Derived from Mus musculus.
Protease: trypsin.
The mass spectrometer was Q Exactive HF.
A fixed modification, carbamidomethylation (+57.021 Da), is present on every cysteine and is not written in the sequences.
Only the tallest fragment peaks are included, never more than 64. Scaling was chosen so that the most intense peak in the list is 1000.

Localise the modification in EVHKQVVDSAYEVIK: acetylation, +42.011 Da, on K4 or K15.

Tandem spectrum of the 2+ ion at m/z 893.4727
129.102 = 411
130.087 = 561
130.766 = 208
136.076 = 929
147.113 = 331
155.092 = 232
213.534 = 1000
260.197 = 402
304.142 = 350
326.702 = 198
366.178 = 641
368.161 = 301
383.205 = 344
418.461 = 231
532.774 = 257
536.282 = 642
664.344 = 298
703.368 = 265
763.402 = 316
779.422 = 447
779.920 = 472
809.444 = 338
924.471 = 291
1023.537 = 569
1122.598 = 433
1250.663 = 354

So it is K4: EVHK[+42.0106]QVVDSAYEVIK. b4 at 536.282, y9 at 1023.537 and y10 at 1122.598 can be matched with the modification on K4, but not with it on K15.

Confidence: very strong
Peaks accounted for: 147.113: y1; 260.197: y2; 809.444: y7; 924.471: y8; 1023.537: y9; 1122.598: y10; 1250.663: y11; 779.422: y13(2+); 366.178: b3; 536.282: b4; 664.344: b5; 763.402: b6; 532.774: b9(2+); 129.102: y1-18; 130.087: y1-17; 136.076: Imm-Y; 779.920: y13(2+)+i